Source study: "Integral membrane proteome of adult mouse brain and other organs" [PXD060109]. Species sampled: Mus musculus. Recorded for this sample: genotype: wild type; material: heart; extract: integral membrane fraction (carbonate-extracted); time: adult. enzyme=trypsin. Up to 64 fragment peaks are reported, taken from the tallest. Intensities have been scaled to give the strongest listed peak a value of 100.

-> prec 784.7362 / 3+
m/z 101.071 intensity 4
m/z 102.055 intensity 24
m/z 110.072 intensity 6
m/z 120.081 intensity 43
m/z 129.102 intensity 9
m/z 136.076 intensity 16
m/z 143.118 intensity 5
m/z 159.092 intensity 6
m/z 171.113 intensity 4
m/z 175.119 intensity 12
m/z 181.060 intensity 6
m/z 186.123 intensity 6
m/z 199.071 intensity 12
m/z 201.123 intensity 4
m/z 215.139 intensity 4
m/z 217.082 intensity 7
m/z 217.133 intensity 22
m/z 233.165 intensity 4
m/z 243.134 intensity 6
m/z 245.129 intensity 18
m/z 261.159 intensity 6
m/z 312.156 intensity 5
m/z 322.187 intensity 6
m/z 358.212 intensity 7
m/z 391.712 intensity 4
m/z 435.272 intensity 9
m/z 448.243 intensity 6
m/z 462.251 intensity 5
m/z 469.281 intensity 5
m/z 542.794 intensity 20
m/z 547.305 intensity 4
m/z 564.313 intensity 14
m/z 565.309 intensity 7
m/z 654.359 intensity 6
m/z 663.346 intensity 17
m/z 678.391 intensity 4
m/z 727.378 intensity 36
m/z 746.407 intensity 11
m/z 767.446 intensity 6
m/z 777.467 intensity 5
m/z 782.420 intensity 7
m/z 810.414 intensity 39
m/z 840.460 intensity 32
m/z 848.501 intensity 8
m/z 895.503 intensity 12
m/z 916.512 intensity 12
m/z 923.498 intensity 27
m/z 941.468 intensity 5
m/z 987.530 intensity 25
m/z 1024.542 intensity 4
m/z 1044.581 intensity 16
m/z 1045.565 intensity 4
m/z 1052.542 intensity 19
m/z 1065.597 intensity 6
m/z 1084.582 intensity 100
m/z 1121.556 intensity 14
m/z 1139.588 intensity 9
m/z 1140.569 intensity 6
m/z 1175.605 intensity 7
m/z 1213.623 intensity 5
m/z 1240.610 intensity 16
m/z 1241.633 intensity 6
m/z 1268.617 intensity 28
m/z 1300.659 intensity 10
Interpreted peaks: 175.12 (y1 +R); 322.19 (y2 +F); 435.27 (y3 +I); 564.31 (y4 +E); 727.38 (y5 +Y); 840.46 (y6 +L); 987.53 (y7 +F); 1084.58 (y8 +P); 542.79 (y8++); 1213.62 (y9 +E); 1300.66 (y10 +S); 663.35 (b5); 810.41 (b6 +F); 923.50 (b7 +L); 462.25 (b7++); 1052.54 (b8 +E); 1268.62 (b10 +SE); 1121.56 (b9-H2O); 102.06 (a1); 782.42 (a6); 895.50 (a7); 1024.54 (a8); 199.07 (int ES-H2O); 215.14 (int LT); 217.08 (int ES); 217.13 (int PF-CO); 233.17 (int FL-CO); 243.13 (int LE); 245.13 (int PF); 261.16 (int FL); 358.21 (int PFL); 120.08 (Imm-F); 136.08 (Imm-Y)
Possible identities:
1) ERLTYFLESEPFLYEIFR, 0.99
PTMs: none; Chemical formula: C113H162N24O31; Error: +1.3 ppm; Matched intensity: 75%; Cleavages seen: 13 of 17; Protein: Popeye domain-containing protein 1 (Popdc1, Q9ES83); Organism: Mus musculus; Order not fixed by the main ion series: E1-Y5